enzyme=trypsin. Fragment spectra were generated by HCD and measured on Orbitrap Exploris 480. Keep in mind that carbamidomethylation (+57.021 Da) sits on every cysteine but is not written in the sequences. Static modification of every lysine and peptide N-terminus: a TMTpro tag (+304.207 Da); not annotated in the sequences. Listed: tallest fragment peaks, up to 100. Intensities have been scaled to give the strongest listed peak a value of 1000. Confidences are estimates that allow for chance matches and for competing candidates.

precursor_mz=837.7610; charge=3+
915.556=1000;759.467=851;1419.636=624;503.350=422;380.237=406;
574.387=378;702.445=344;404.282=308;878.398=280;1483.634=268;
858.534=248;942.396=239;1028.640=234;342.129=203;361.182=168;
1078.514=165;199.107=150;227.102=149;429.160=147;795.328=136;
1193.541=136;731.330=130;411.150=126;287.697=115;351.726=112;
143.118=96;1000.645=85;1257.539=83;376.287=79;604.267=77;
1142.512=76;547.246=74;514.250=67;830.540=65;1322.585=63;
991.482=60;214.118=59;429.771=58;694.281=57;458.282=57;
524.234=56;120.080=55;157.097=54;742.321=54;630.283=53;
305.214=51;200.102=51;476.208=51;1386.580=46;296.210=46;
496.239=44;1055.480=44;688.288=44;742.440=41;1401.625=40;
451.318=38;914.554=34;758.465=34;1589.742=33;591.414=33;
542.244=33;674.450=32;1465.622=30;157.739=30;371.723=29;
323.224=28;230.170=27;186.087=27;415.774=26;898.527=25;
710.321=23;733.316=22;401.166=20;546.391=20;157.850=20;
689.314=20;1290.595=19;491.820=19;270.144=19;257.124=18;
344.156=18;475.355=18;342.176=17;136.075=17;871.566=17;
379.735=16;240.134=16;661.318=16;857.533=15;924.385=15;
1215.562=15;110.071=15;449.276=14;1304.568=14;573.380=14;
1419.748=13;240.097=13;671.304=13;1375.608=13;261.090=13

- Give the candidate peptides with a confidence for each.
    VVAQGVGIPEDSIFTM[Oxidation]ADRGE (99%)

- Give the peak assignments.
  immonium F at 120.080, int(GV) at 157.097, int(QG) at 186.087, int(PE-CO) at 199.107, int(AQ) at 200.102, int(GVG) at 214.118, int(PE) at 227.102, int(AQG) at 257.124, tag ion at 305.214, int(PED) at 342.129, int(QGVG) at 342.176, y(3)-NH3 at 344.156, y(3) at 361.182, a(1) at 376.287, b(1) at 404.282, int(PEDS) at 429.160, a(2) at 475.355, y(4) at 476.208, b(2) at 503.350, int(PEDSI) at 542.244, a(3) at 546.391, y(5) at 547.246, b(3) at 574.387, y(6)-CH4SO at 630.283, a(4) at 674.450, int(PEDSIF) at 689.314, y(6) at 694.281, b(4) at 702.445, y(13)-CH4SO^2 at 710.321, y(7)-CH4SO at 731.330, y(13)-H2O^2 at 733.316, y(13)^2 at 742.321, b(5)-NH3 at 742.440, b(5) at 759.467, y(7) at 795.328, a(6) at 830.540, b(6) at 858.534, y(8)-CH4SO at 878.398, b(7)-NH3 at 898.527, b(7) at 915.556, y(8)-H2O at 924.385, y(8) at 942.396, y(9)-CH4SO at 991.482, a(8) at 1000.645, b(8) at 1028.640, y(9) at 1055.480, y(10)-CH4SO at 1078.514, y(10) at 1142.512, y(11)-CH4SO at 1193.541, y(11) at 1257.539, y(12)-CH4SO at 1322.585, y(12) at 1386.580, y(13)-CH4SO at 1419.636, y(13)-H2O at 1465.622, y(13) at 1483.634, y(15)-CH4SO at 1589.742